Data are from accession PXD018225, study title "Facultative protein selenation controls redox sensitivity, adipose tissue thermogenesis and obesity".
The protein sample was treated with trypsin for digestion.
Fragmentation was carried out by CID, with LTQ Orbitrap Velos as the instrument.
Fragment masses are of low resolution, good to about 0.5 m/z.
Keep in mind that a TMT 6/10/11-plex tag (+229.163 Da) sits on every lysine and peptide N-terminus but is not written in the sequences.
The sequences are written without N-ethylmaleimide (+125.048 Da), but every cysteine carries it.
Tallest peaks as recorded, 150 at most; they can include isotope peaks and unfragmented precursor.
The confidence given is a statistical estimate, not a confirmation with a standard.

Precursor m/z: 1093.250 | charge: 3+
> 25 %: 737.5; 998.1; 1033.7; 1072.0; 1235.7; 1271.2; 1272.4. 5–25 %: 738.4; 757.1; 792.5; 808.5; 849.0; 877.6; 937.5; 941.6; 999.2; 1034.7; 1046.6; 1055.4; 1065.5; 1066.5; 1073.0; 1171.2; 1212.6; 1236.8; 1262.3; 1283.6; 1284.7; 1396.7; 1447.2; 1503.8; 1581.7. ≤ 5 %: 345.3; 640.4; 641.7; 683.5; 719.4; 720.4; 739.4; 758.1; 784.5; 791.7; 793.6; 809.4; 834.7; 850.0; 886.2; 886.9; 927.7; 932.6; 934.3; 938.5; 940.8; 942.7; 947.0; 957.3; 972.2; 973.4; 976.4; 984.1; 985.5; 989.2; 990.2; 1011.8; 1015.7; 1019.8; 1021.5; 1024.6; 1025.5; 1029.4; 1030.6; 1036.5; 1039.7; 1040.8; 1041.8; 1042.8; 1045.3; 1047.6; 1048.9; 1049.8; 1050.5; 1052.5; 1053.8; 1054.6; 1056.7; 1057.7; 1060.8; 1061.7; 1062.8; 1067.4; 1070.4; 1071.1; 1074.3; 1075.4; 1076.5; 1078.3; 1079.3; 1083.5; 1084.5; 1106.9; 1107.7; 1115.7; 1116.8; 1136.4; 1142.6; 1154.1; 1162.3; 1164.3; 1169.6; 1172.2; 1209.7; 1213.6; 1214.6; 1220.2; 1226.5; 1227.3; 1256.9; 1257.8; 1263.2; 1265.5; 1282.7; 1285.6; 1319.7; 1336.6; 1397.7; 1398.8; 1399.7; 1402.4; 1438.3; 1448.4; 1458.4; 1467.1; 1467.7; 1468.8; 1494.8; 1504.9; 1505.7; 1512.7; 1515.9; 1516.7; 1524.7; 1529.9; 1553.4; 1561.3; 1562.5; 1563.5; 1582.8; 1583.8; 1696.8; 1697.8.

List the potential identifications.
DHKAENETEALGQLAFQEAPPGTLPR (99%)

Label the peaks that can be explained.
640.4 (y6), 719.4 (y7-H2O), 720.4 (y7-H2O iso1), 737.5 (y7), 738.4 (y7 iso1), 792.5 (b10++), 808.5 (y8), 809.4 (y8 iso1), 849.0 (b11++), 937.5 (y9), 938.5 (y9 iso1), 941.6 (b13++), 998.1 (b14++), 1033.7 (b15++), 1065.5 (y10), 1066.5 (y10 iso1), 1171.2 (b17++), 1212.6 (y11), 1213.6 (y11 iso1), 1235.7 (b18++), 1271.2 (b19++), 1283.6 (y12), 1284.7 (y12 iso1), 1319.7 (b20++), 1447.2 (b23++), 1467.1 (y25++), 1503.8 (b24++), 1524.7 (y14), 1581.7 (y15), 1582.8 (y15 iso1), 1696.8 (b11), 1697.8 (b11 iso1)

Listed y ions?
y6, y7, y8, y9, y10, y11, y12, y14, y15 and y25.

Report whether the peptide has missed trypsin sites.
Total missed: 1 (after K3).

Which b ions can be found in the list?
b10, b11, b13, b14, b15, b17, b18, b19, b20, b23 and b24.